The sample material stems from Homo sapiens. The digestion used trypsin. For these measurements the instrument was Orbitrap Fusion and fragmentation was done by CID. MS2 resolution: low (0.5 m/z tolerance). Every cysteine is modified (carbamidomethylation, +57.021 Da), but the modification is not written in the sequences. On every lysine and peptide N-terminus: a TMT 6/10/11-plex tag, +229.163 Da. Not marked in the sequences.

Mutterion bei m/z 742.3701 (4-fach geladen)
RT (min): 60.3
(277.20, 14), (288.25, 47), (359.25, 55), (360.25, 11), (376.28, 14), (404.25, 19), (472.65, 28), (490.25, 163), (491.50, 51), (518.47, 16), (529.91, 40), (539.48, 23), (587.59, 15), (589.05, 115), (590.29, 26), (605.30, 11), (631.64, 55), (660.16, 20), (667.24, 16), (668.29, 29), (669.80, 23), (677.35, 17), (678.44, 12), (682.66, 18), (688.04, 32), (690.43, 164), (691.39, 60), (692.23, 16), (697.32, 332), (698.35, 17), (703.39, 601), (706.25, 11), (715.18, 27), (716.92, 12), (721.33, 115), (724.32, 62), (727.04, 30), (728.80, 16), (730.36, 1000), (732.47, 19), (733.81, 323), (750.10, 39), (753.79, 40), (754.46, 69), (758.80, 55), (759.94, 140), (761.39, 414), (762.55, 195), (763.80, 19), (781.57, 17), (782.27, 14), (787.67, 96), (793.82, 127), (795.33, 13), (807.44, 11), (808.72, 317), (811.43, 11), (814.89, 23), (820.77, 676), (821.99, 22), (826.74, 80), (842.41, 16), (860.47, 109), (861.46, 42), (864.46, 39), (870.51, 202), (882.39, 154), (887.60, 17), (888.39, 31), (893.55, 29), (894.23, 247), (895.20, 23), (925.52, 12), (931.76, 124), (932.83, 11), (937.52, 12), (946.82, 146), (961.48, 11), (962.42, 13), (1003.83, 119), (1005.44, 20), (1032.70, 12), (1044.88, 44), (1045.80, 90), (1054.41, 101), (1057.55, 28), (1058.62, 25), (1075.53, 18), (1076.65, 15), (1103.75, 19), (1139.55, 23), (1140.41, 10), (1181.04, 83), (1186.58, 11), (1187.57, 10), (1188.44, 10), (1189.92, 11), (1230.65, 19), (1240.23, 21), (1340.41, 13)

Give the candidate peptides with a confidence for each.
YNYHLDSSGSYVFENTVATVMALR 99%

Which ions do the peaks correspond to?
y2 288.25; y3 359.25; y3 isotope 360.25; y4 490.25; y6 690.43; y6 isotope 691.39; b11++ 758.80; y7 761.39; y7 isotope 762.55; b12++ 808.72; y22+++ 820.77; y8 860.47; y8 isotope 861.46; y16-H2O++ 870.51; b13++ 882.39; b14++ 946.82; b15++ 1003.83; b16++ 1054.41; y10-H2O 1057.55; b19-NH3++ or b19-H2O++ 1181.04

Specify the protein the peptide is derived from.
Alanine--tRNA ligase, cytoplasmic (AARS1, P49588), residues 487 to 510.

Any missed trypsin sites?
None were missed.

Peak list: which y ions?
y2, y3, y4, y6, y7, y8 and y22.